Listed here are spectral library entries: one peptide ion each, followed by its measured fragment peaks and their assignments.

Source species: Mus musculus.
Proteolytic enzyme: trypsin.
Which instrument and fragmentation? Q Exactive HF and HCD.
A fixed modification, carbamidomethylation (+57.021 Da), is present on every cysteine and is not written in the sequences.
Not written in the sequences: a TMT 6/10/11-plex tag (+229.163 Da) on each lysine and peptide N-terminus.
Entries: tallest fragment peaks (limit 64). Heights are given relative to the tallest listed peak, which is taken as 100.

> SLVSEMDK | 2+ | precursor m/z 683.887
102.055 5 Imm-E
136.076 100
141.102 3
159.113 5
171.076 6
173.150 6
175.156 3
176.160 5
181.061 4
186.153 5
187.108 6
188.160 5
189.087 5
199.071 12
217.082 11
223.108 10
229.167 3
230.170 86 intact tag
233.092 24
235.144 10
251.102 10
263.139 6
271.129 3
289.207 8 a1
298.139 3
301.886 7
316.129 4
317.202 29 b1
320.124 11
332.160 7
334.140 4
344.123 3
350.135 3
350.171 4
362.135 10
376.276 85 y1
402.291 13 a2
412.275 3 b2-18
430.286 31 b2
431.156 23
449.167 12
491.303 8 y2
501.360 6 a3
529.355 20 b3
539.339 71
616.386 10 b4
622.343 10 y3
638.407 32
717.434 5 a5
745.430 15 b5
751.386 6 y4
801.471 44
838.417 18 y5
876.471 4 b6
900.540 7
937.486 9 y6
987.570 4
991.496 14 b7
1009.508 5
1050.572 4 y7
1137.603 6
1208.642 4
1209.639 15
1211.649 12
Confidence: very strong

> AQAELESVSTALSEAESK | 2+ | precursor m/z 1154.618
102.055 4 Imm-E
110.072 9
173.150 8
175.119 10
176.160 4
186.153 6
188.160 7
208.118 6
229.167 4
230.170 100 intact tag
245.077 9
248.181 7
273.072 5
273.212 11 a1
301.207 23 b1
301.887 7
317.202 7
337.187 4
374.120 4
376.275 34 y1
401.271 7 a2
402.114 7
416.270 5
429.266 26 b2
463.307 40 y2
472.309 7 a3
475.344 5
500.303 19 b3
517.318 5
531.157 5
592.350 11 y3
601.352 10 a4
629.345 48 b4
663.388 24 y4
692.313 5
697.231 6
714.436 6 a5
742.430 25 b5
779.411 5
792.430 8 y5
843.477 7 a6
859.438 10
871.472 33 b6
879.462 21 y6
903.543 5
930.510 5 a7
932.166 5
940.492 10 y16^2
958.504 26 b7
992.545 13 y7
1039.565 11 b8-18
1057.573 9 b8
1063.583 9 y8
1144.604 8 b9
1164.630 6 y9
1227.642 6 b10-18
1251.663 21 y10
1298.680 6 b11-18
1316.686 4 b11
1350.731 5 y11
1429.773 5 b12
1437.766 10 y12
1566.807 5 y13
1717.870 5
Confidence: very strong

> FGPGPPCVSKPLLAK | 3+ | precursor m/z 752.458
110.072 5
120.081 4 Imm-F
136.076 3
155.082 5 int. GP
173.150 6
175.119 3
175.156 3
176.160 4
183.149 3 int. PL-28
186.153 6
188.160 5
211.144 4 int. PL
212.103 2 int. GPG
229.167 5
230.170 100 intact tag
301.880 3
301.891 2
313.244 4
349.244 17 a1
376.276 22 y1
377.239 23 b1
406.265 3 a2
426.217 2
434.260 24 b2
445.297 3 int. SK
447.313 21 y2
560.340 5 a4
560.397 16 y3
564.400 3 y6^2
570.324 2 b4-18
588.335 28 b4
607.916 4 y7^2
657.449 2 y8^2
673.482 5 y4
729.421 12
734.413 3 b10-18^2
743.418 14 b10^2
769.531 3
770.460 3
770.534 55 y5
785.992 6 y10^2
801.449 3 int. PCVSK
834.522 13 y11^2
848.487 6 b12^2
863.031 5 y12^2
891.031 2
898.502 4 int. PPCVSK
905.029 4 b13^2
911.555 9 y13^2
914.477 4 a7
940.066 9 y14^2
942.471 8 b7
1013.543 4 a8
1013.600 3
1041.538 5 b8
1049.119 4
1049.619 12
1052.578 2
1109.597 3
1127.793 2 y6
1128.573 4 b9
1145.598 9
1214.825 5 y7
1570.980 4 y10
Confidence: very strong

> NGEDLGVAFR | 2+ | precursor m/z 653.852
110.072 6
112.087 8 Imm-R-17
115.087 6
116.071 8
120.081 32 Imm-F
136.076 16
158.092 19 y1-17
173.150 9
175.119 59 y1
175.156 4
176.160 5
186.153 7
188.160 8
190.098 12
191.118 12 int. AF-28
207.687 5
219.113 7 int. AF
228.134 4 int. GVA
230.170 100 intact tag
247.197 5
248.181 5
270.181 5 int. LGV
301.890 3
305.161 21 y2-17
316.218 8 a1
322.187 8 y2
344.213 15 b1
349.243 4
376.198 12 y3-17
376.275 23
377.238 5
393.224 6 y3
401.234 5 b2
475.344 8
490.319 6
492.265 35
502.282 6 a3
530.277 14 b3
549.314 9 y5
573.319 4
587.428 6
604.387 4
645.304 73 b4
645.338 6 p-17^2
662.398 82 y6
758.388 13 b5
777.425 13 y7
798.381 4 b6-17
815.410 80 b6
815.479 27
832.403 5
886.483 14 a7
914.478 26 b7
963.489 12 y9
985.514 15 b8
1060.506 4
1077.530 8
1131.543 6
1132.538 7
1134.552 11
1148.568 8
1149.565 30
1151.575 24
1152.575 25
Confidence: very strong

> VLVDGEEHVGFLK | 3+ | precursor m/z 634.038
101.071 7
102.055 11 Imm-E
110.072 100 Imm-H
120.081 11 Imm-F
133.061 4
136.076 14
173.150 3
175.119 8
185.092 2
185.165 2
186.153 2
187.071 2 int. GE
188.160 3
203.102 3
209.140 7 int. HV-28
221.103 6
230.170 44 intact tag
231.097 5
237.134 3 int. HV
239.114 2 int. EH-28
248.181 10
249.098 5 int. EH-18
263.106 6
267.109 7 int. EH
285.680 2
301.243 6 a1
301.885 10
310.140 2
329.238 15 b1
331.218 2
359.212 7
376.190 2
376.276 36 y1
438.198 2
442.323 14 b2
444.302 2
453.173 2 int. GEEH
472.297 20
475.344 3
489.360 19 y2
504.335 2
540.798 2
541.391 13 b3
547.342 3
554.796 7 b8^2
575.372 2
576.393 3
636.428 7 y3
646.408 3
656.418 24 b4
672.376 2
693.450 47 y4
713.440 12 b5
781.428 3
782.433 4
783.435 4
792.518 14 y5
814.487 9 a6
842.482 29 b6
929.575 2 y6
943.529 12 a7
970.520 2
971.524 41 b7
1022.517 3
Confidence: very strong